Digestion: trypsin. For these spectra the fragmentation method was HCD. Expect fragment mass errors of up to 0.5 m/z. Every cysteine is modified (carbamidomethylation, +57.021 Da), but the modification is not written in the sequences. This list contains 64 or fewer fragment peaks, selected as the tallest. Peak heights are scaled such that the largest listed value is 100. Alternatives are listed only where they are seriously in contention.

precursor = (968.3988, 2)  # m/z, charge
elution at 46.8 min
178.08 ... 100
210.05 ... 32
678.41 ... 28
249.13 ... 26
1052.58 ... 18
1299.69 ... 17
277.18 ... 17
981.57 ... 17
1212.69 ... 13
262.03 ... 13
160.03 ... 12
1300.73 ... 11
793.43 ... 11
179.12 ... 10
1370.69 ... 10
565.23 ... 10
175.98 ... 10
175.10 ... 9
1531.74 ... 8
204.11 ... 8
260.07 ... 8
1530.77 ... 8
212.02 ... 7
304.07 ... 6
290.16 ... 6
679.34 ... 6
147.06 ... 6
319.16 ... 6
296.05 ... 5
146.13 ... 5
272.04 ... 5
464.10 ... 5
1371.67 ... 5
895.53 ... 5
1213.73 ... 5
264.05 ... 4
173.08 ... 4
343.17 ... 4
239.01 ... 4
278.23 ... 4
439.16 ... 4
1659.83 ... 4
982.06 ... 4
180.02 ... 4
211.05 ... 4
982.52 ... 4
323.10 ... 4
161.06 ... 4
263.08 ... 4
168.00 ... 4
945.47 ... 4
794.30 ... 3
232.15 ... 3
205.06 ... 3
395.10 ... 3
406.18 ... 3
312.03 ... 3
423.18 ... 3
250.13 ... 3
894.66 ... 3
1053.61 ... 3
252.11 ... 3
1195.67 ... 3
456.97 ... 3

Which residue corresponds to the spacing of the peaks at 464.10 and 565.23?
They sit 101.13 apart, and that matches threonine (T) (residue mass 101.05).

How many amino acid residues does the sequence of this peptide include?
Length: 16 residues.

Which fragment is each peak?
175.10 is y1; 304.07 is y2; 464.10 is y3; 565.23 is y4; 678.41 is y5; 793.43 is y6; 894.66 is y7; 981.57 is y8; 1052.58 is y9; 1212.69 is y10; 1299.69 is y11; 1370.69 is y12; 1530.77 is y13; 1659.83 is y14; 277.18 is b2; 406.18 is b3; 1195.67 is y10-NH3; 249.13 is a2; 679.34 is y5 isotope; 794.30 is y6 isotope; 1053.61 is y9 isotope; 1213.73 is y10 isotope; 1300.73 is y11 isotope; 1531.74 is y13 isotope

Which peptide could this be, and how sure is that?
  YLECASCASTDLTCER (0.99)

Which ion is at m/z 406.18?
The peak at m/z 406.18 is b3: the first 3 residues (YLE), charge 1+.

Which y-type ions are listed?
y1, y2, y3, y4, y5, y6, y7, y8, y9, y10, y11, y12, y13 and y14.